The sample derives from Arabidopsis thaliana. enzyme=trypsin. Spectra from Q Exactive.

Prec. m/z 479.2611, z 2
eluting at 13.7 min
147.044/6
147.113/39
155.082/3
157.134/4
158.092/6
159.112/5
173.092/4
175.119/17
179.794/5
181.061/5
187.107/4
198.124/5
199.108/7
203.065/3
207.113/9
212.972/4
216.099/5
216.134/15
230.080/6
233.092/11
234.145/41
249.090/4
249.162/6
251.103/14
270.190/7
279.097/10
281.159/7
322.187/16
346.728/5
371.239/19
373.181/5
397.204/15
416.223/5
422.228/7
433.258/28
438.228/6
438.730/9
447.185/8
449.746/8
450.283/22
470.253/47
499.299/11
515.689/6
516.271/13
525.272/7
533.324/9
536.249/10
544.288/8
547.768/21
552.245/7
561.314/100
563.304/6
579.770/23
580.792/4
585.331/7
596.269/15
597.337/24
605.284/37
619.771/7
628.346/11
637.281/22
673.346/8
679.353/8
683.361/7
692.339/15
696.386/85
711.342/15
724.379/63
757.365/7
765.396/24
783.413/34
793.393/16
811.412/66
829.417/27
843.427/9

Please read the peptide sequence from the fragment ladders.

From precursor m/z 479.2611 and charge 2+, the neutral mass comes to 956.508 Da.

y ions: C-terminus first, starting mass water plus a proton (19.018):
y1 147.113: +128.095 = K
y2 234.145: +87.032 = S
y3 397.204: +163.059 = Y
y4 525.272: +128.068 = Q
MH+ - last y ion: 432.24 = unidentified residues

From a start of one proton (1.007), the b ions read from the N-terminal end:
b2 270.190: +269.183 = a gap, perhaps L/I + R
b3 433.258: +163.068 = Y
b4 561.314: +128.056 = Q
b5 724.379: +163.065 = Y
b6 811.412: +87.033 = S
Between the last b ion and the whole peptide (MH+ - H2O): 128.09 = K

Partial sequence: [269.183 Da]YQYSK.

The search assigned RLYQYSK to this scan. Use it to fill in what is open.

Gap 269.183 -> RL (269.185)
Whole peptide: calculated 956.508 Da, measured 956.508.

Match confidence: very strong
Peak labels:
- y1, 147.11
- y2-H2O, 216.13
- internal-YS-H2O, 233.09
- y2, 234.15
- internal-YS, 251.10
- b2, 270.19
- b4++, 281.16
- y3, 397.20
- b3-NH3, 416.22
- b3, 433.26
- p-H2O++, 470.25
- y4, 525.27
- a4, 533.32
- b4-NH3, 544.29
- b4, 561.31
- a5, 696.39
- b5, 724.38
- y6-H2O, 783.41
- b6-H2O, 793.39
- b6, 811.41